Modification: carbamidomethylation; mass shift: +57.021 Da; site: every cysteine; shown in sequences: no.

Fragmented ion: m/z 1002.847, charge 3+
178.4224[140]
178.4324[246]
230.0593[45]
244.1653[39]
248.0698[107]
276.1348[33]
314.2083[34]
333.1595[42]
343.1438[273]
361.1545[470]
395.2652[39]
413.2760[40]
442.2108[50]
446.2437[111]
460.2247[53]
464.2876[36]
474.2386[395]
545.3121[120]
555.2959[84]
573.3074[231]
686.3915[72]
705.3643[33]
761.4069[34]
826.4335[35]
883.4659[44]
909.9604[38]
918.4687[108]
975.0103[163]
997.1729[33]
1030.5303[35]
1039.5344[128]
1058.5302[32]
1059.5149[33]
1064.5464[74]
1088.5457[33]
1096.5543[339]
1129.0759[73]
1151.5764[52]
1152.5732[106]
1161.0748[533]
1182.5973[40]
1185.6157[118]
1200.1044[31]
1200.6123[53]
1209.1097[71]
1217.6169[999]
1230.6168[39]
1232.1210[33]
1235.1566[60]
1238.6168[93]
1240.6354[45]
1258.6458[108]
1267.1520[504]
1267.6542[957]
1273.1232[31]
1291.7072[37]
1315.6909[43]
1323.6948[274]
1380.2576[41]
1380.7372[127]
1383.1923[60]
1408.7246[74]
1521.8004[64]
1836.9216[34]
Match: CSLLVLENELNAELGLSGASM[+15.9949]KLTTNGR 90%
Modified residues: oxidation on M21 | Theoretical neutral mass: 3005.5162 Da | Matched intensity: 81% | Cleavages seen: 13 of 27 | Source protein: Apolipoprotein B-100 (APOB, P04114) | Protein positions: 1662-1689 | Taxon: Homo sapiens | Precursor neutral mass: 3005.519 Da
Peak assignments: 230.0593 is b2-H2O, 248.0698 is b2, 314.2083 is internal SLL, 333.1595 is a3, 343.1438 is b3-H2O, 361.1545 is b3, 413.2760 is internal SLLV, 446.2437 is a4, 474.2386 is b4, 545.3121 is a5, 555.2959 is b5-H2O, 573.3074 is b5, 686.3915 is b6, 761.4069 is y15^2+, 909.9604 is y18-NH3^2+, 918.4687 is y18^2+, 975.0103 is y19^2+, 997.1729 is parent-NH3^3+, 1030.5303 is y20-H2O^2+, 1039.5344 is y20^2+, 1096.5543 is y21^2+, 1129.0759 is y22-CH4SO^2+, 1151.5764 is y11, 1161.0748 is y22^2+, 1185.6157 is y23-CH4SO^2+, 1209.1097 is y23-NH3^2+, 1217.6169 is y23^2+, 1235.1566 is y24-CH4SO^2+, 1238.6168 is y12, 1258.6458 is y24-NH3^2+, 1267.1520 is y24^2+, 1267.6542 is y24^2+ isotope, 1323.6948 is y25^2+, 1408.7246 is y14, 1521.8004 is y15

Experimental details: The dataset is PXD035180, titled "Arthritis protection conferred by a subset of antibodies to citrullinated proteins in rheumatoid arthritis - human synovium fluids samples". The material is from Homo sapiens. Experimental condition: material: synovial fluid, immunoprecipitated; clinical group: rheumatoid arthritis. Digestion: trypsin. Instrument: Orbitrap Fusion Lumos (fragmentation by HCD).